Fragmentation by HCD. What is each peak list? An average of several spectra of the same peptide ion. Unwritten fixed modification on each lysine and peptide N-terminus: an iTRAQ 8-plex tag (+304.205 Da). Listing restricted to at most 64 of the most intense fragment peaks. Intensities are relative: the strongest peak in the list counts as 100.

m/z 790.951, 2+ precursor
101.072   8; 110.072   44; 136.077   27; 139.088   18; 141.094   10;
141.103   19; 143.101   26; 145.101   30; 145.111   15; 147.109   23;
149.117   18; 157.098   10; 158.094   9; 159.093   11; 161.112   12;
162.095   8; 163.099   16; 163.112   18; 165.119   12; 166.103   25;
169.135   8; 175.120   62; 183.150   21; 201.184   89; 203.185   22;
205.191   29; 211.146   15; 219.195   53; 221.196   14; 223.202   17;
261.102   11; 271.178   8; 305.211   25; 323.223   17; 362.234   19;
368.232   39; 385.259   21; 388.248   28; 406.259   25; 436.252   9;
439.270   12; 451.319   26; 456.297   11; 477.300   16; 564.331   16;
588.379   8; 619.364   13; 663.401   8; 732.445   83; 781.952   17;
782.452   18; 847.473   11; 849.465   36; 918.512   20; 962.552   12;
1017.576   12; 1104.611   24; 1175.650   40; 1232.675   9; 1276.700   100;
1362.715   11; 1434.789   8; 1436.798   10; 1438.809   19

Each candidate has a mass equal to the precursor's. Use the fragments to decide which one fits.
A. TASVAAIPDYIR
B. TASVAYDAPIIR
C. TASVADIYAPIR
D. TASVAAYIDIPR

Best fit: C

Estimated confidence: high
Assigned peaks: 136.077: Imm-Y | 158.094: y1-17 | 175.120: y1 | 271.178: y2-17 | 305.211: tag ion | 368.232: y3-17 | 385.259: y3 | 406.259: b1 | 439.270: y4-17 | 456.297: y4 | 477.300: b2 | 564.331: b3 | 619.364: y5 | 663.401: b4 | 732.445: y6 | 781.952: prec-18^2 | 782.452: prec-18^2 13C | 847.473: y7 | 849.465: b6 | 918.512: y8 | 962.552: b7 | 1017.576: y9 | 1104.611: y10 | 1175.650: y11